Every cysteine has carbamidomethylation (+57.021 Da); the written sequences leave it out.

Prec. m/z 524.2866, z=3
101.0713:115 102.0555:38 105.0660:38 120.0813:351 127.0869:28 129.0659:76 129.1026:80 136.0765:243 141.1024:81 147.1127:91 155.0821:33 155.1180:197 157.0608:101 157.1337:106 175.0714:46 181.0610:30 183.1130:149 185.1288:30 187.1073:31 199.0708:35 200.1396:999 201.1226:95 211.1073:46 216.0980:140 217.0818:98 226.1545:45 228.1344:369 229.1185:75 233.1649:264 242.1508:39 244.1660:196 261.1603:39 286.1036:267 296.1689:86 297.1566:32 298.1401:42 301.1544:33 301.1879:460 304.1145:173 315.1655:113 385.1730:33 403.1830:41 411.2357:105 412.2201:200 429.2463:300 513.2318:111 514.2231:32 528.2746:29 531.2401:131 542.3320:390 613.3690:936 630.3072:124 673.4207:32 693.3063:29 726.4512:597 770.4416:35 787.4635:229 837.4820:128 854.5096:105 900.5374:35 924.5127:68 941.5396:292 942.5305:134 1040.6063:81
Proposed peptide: NISSEVSQLAIQGPK
Est. probability: 99%
Other contenders: none close
PTMs: none; Molecular formula: C67H115N19O24; Monoisotopic mass: 1569.8362 Da; Error: +1.1 ppm; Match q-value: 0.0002; From protein: Multifunctional fusion protein (gcvTPA, Q186L1); Observed mass: 1569.838 Da; Residues the ladder does not order: N1-I2, S4-E5
Matched peaks: y1 (147.1127) | y2 (244.1660) | y3 (301.1879) | y4 (429.2463) | y5 (542.3320) | y6 (613.3690) | y7 (726.4512) | y8 (854.5096) | y9 (941.5396) | y10 (1040.6063) | b2 (228.1344) | b3 (315.1655) | b5 (531.2401) | b6 (630.3072) | y1-H2O (129.1026) | y2-H2O (226.1545) | y4-H2O (411.2357) | y4-NH3 (412.2201) | y8-NH3 (837.4820) | y9-NH3 (924.5127) | b2-NH3 (211.1073) | b3-H2O (297.1566) | b3-NH3 (298.1401) | b4-NH3 (385.1730) | b5-H2O (513.2318) | a2 (200.1396) | int. GP-CO (127.0869) | int. GP (155.0821) | int. SS-H2O (157.0608) | int. LA-CO (157.1337) | int. SS (175.0714) | int. IS-H2O (183.1130) | int. LA (185.1288) | int. VS (187.1073) | int. SE-H2O (199.0708) | int. IS (201.1226) | int. SQ (216.0980) | int. SE (217.0818) | int. EV (229.1185) | int. QL (242.1508) | int. SSE-H2O (286.1036) | int. SSE (304.1145) | int. SSEV (403.1830) | Imm-Q (101.0713) | Imm-E (102.0555)

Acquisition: Biological source: Clostridioides difficile 630. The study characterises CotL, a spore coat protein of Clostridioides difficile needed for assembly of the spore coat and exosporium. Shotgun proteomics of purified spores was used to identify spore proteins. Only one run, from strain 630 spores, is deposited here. Spore protein pellets in 8 M urea/100 mM NH4HCO3, sonicated, reduced (TCEP), alkylated (iodoacetamide), digested with Lys-C then trypsin, C18 desalted; nLC-1000 coupled to Q Exactive HF, DDA. Conditions of this sample: strain: 630; material: spores; extract: total spore proteins, urea 8 M. The proteins had been digested by trypsin. Instrument: Q Exactive HF (fragmentation by HCD).